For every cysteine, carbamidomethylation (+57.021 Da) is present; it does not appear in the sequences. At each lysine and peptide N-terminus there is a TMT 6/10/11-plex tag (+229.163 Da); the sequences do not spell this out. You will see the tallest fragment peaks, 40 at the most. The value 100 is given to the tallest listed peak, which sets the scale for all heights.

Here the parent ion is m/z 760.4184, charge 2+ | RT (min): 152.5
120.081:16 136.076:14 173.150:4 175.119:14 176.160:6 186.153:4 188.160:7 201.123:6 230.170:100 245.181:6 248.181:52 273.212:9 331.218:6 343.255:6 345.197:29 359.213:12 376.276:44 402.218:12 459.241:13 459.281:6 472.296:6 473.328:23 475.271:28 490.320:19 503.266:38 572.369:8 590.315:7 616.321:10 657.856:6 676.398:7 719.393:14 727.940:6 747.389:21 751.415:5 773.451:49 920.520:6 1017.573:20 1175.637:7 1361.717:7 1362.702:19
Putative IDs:
  DGTPFPWNK 0.99
Modifications: only the fixed ones | Formula: C66[13C]8H108N14[15N]2O18 | Calculated mass: 1518.8237 Da | Precursor mass error: -0.9 ppm | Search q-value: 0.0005 | Source protein: Endoplasmic reticulum aminopeptidase 1 (ERAP1, Q9NZ08) | Position in protein: 43-51 | Specificity: one end was not made by the enzyme | Residues whose order the peaks leave open: none
Marked peaks:
m/z 230.170: intact tag
m/z 773.451: y4
m/z 376.276: y1
m/z 503.266: b3
m/z 345.197: b1
m/z 475.271: a3
m/z 747.389: b5
m/z 1017.573: y6
m/z 490.320: y2
m/z 120.081: imm F
m/z 719.393: a5
m/z 402.218: b2
m/z 1175.637: y8
m/z 676.398: y3
m/z 920.520: y5
m/z 751.415: prec-H2O++

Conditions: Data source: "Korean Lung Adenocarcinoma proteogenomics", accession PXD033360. The sample was obtained from Homo sapiens. Recorded for this sample: material: lung tissue; clinical group: never-smoker lung adenocarcinoma without EGFR or ALK alteration; extract: tryptic peptides, high-pH reversed-phase fraction, global proteome; fraction: 10. The proteins were cleaved with trypsin. Instrument and fragmentation method: Q Exactive, HCD.